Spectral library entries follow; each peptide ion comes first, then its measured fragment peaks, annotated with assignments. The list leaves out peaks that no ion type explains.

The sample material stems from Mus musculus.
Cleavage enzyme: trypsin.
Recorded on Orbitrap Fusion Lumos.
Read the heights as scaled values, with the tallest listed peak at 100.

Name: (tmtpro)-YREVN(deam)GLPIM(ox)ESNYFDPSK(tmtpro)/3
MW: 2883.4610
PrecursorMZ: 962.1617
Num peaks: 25
136.08 6 immonium Y
202.08 4 internal SN
305.21 10 tag ion
318.21 4 y3^2
358.18 6 internal PIM(ox)
451.32 26 y1
487.22 4 internal PIM(ox)E
538.35 14 y2
617.39 6 y3-H2O
635.40 100 y3
747.90 6 b10^2
750.43 15 y4
852.49 9 b4
897.50 12 y5
967.52 80 b5
1007.51 5 b6-NH3
1109.62 16 a7
1120.60 4 b7-NH3
1137.62 12 b7
1234.68 7 b8
1319.76 7 a9
1347.76 8 b9
1430.79 4 b10-CH4SO
1760.91 10 b13-CH4SO
1824.91 5 b13
Reliability: confident, 98%